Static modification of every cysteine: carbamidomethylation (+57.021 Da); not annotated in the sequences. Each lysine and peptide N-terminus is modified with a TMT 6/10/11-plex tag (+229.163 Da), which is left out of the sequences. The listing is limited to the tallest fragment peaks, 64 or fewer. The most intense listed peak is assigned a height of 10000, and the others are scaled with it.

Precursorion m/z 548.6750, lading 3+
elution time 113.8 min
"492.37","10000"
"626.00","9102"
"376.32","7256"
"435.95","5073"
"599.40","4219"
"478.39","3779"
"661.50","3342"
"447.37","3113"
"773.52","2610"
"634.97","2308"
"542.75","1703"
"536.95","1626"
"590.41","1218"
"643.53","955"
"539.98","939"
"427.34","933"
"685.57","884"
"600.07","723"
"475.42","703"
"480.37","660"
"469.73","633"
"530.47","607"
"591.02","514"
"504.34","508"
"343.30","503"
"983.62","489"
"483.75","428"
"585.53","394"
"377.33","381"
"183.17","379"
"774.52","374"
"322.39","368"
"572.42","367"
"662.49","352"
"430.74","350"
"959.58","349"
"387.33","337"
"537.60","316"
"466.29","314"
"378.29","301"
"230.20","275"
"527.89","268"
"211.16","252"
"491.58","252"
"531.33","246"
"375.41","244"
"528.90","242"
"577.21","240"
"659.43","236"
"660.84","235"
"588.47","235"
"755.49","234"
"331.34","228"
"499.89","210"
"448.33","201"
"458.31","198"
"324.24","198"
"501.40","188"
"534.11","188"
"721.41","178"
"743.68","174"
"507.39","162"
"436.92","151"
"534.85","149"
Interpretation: SLAASNPILTAK (very high, 99%)
Modifications: only the fixed ones | Molecular formula: C68[13C]8H132N16[15N]2O21 | Mass error: +0.5 ppm | Intensity explained: 76% | Cleavages seen: 8 of 11 | Species: Homo sapiens
What each peak is:
* 376.32 = y1
* 447.37 = y2
* 661.50 = y4
* 536.95 = y8^2
* 501.40 = b3
* 659.43 = b5
* 773.52 = b6
* 387.33 = b6^2
* 435.95 = b7^2
* 983.62 = b8
* 492.37 = b8^2
* 599.40 = b10^2
* 634.97 = b11^2
* 530.47 = y3-H2O
* 643.53 = y4-H2O
* 755.49 = b6-H2O
* 539.98 = b9-H2O^2
* 590.41 = b10-H2O^2
* 626.00 = b11-H2O^2
* 542.75 = precursor-H2O^3
* 377.33 = y1 M+1
* 448.33 = y2 M+1
* 531.33 = y3-H2O M+1
* 662.49 = y4 M+1

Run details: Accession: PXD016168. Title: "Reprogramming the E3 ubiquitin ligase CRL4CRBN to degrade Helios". The origin of the sample is Homo sapiens. The protein sample was treated with trypsin for digestion. Run on Orbitrap Fusion Lumos, fragmented with CID. MS2 resolution: low (0.5 m/z tolerance).